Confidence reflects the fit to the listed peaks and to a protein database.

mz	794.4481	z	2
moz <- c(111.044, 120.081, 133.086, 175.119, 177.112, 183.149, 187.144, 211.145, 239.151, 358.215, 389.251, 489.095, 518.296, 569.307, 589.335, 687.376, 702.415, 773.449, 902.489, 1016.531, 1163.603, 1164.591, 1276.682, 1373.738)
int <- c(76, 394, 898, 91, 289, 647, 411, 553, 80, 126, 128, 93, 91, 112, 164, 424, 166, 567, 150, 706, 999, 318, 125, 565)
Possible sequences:
- TLPLFNEALAELTR [high, 90%]
Mods: none
Error: +9.3 ppm
Intensity explained: 76%
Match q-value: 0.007
Order taken from the database: T1-L2, L12-T13
Fragment matches:
mz,ion
120.081,immonium F
175.119,y1
183.149,internal LP-CO
187.144,a2
211.145,internal LP
389.251,y3
518.296,y4
589.335,y5
687.376,y12++
702.415,y6
773.449,y7
902.489,y8
1016.531,y9
1163.603,y10
1276.682,y11
1373.738,y12

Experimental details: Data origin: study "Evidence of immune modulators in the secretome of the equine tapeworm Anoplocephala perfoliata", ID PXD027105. Sample details: organism: Anoplocephala perfoliata; material: excretory-secretory products (culture supernatant of adult worms); medium: supplemented DMEM; time: 5 h in vitro maintenance. Proteins were digested with trypsin. Analysis was carried out on Q Exactive HF.